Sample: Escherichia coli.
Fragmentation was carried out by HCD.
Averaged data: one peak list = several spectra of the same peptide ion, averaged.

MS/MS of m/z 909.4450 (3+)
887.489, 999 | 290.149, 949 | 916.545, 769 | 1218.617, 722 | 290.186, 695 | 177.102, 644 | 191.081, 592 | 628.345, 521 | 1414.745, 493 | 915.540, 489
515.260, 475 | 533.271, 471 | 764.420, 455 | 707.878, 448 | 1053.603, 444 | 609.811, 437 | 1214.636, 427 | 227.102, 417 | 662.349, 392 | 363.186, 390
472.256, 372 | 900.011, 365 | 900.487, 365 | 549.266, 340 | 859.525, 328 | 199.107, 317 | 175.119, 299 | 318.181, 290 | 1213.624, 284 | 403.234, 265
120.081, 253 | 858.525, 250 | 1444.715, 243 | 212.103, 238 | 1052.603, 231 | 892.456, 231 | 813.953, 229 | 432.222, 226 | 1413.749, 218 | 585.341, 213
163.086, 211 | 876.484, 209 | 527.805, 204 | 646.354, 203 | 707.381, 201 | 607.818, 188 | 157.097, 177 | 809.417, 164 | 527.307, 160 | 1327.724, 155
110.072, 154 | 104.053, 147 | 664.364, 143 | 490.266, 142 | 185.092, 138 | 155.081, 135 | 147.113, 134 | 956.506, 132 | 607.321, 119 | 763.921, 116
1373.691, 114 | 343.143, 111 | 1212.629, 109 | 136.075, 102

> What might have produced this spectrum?
1. [+57.0215]-FLNTLYTMGPSPEPNMTILWSEK, very high

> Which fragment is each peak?
104.053 [M immonium], 120.081 [F immonium], 136.075 [Y immonium], 147.113 [y1], 177.102 [a1], 290.186 [a2], 318.181 [b2], 343.143 [internal PNM], 363.186 [y3], 432.222 [b3], 515.260 [b4-18], 533.271 [b4], 549.266 [y4], 609.811 [y10^2], 628.345 [b5-18], 646.354 [b5], 662.349 [y5], 809.417 [b6], 876.484 [y7], 892.456 [b7-18], 1218.617 [y10], 1444.715 [y12]

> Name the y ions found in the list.
y1, y3, y4, y5, y7, y10 and y12.

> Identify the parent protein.
Formate acetyltransferase 1 (pflB, P09373), residues 357 to 379.

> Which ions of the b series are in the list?
b2, b3, b4, b5 and b6.